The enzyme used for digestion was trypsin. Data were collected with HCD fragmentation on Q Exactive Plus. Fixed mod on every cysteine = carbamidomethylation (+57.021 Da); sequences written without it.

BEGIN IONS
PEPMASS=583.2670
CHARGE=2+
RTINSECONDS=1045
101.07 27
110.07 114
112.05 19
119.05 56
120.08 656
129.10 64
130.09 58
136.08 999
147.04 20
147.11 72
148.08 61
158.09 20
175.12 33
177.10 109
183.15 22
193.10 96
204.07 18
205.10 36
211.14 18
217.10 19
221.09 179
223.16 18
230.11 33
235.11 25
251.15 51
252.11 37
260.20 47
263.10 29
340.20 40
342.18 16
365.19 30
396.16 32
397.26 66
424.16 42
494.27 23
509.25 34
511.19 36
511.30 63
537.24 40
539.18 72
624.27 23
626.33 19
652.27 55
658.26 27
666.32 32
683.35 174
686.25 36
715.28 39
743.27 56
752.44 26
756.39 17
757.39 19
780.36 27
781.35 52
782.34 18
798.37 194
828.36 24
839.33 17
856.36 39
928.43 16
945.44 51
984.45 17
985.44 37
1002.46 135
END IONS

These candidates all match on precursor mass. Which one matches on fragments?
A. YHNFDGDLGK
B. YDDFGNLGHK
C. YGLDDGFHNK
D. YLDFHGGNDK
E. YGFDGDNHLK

Answer: E
Series b and y, matched ions: 2 for A, 2 for B, 4 for C, 2 for D and 11 for E.

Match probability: 99%
Peaks accounted for: 147.11 [y1+], 260.20 [y2+], 397.26 [y3+], 511.30 [y4+], 626.33 [y5+], 683.35 [y6+], 342.18 [y6++], 798.37 [y7+], 945.44 [y8+], 1002.46 [y9+], 221.09 [b2+], 129.10 [y1-H2O+], 130.09 [y1-NH3+], 494.27 [y4-NH3+], 666.32 [y6-NH3+], 780.36 [y7-H2O+], 781.35 [y7-NH3+], 984.45 [y9-H2O+], 985.44 [y9-NH3+], 193.10 [a2+], 177.10 [internal GF-CO], 205.10 [internal GF], 223.16 [internal HL-CO], 235.11 [internal FD-CO], 251.15 [internal HL], 252.11 [internal NH], 263.10 [internal FD], 365.19 [internal NHL], 424.16 [internal GDNH], 110.07 [imm. H], 120.08 [imm. F], 136.08 [imm. Y]